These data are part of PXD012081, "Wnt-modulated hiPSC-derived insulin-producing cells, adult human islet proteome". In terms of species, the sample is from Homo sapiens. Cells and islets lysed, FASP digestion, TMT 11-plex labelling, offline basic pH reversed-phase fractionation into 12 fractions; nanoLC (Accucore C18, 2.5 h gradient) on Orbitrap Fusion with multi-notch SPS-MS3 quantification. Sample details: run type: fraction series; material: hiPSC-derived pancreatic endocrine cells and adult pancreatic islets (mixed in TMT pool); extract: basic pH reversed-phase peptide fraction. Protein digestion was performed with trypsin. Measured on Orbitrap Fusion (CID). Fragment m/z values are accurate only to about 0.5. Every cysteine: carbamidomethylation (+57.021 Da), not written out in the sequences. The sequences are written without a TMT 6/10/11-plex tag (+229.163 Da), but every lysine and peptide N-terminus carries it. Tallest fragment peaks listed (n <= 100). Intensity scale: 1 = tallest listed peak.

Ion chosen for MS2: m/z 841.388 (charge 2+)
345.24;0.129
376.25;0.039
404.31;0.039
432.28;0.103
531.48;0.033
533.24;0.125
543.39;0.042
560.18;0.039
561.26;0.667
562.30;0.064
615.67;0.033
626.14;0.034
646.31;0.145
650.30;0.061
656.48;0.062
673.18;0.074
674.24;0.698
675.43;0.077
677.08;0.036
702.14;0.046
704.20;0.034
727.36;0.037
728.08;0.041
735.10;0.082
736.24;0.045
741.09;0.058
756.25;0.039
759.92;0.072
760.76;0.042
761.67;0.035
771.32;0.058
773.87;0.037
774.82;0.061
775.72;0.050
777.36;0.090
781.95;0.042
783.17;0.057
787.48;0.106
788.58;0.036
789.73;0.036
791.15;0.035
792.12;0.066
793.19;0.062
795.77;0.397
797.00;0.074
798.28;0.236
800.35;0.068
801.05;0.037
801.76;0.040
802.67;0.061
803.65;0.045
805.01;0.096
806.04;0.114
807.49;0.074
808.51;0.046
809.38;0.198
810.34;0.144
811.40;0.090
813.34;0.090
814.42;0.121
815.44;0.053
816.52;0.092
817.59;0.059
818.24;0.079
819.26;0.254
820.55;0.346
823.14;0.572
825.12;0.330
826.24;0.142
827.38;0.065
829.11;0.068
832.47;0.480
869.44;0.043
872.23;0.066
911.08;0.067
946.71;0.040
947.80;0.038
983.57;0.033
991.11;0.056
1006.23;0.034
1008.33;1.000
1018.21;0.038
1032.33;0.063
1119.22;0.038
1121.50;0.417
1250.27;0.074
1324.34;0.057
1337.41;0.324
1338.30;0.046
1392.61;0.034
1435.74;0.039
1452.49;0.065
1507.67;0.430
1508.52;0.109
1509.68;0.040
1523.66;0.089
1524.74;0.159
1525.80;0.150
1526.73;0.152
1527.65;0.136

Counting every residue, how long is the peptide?
12 amino acid residues.

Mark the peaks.
m/z 1008.33: y8
m/z 674.24: b4
m/z 561.26: b3
m/z 832.47: p-H2O^2
m/z 1507.67: b11
m/z 1121.50: y9
m/z 1337.41: y11
m/z 646.31: a4
m/z 810.34: y6
m/z 345.24: b1
m/z 533.24: a3
m/z 1508.52: b11 isotope
m/z 432.28: b2
m/z 811.40: y6 isotope
m/z 675.43: b4 isotope
m/z 562.30: b3 isotope
m/z 656.48: b4-H2O
m/z 650.30: y5
m/z 771.32: b5
m/z 1338.30: y11 isotope
m/z 543.39: b3-H2O
m/z 404.31: a2
m/z 1392.61: b10

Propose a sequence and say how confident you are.
DSELPTCSCLDR 99%

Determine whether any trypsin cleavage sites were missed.
Missed sites: 0.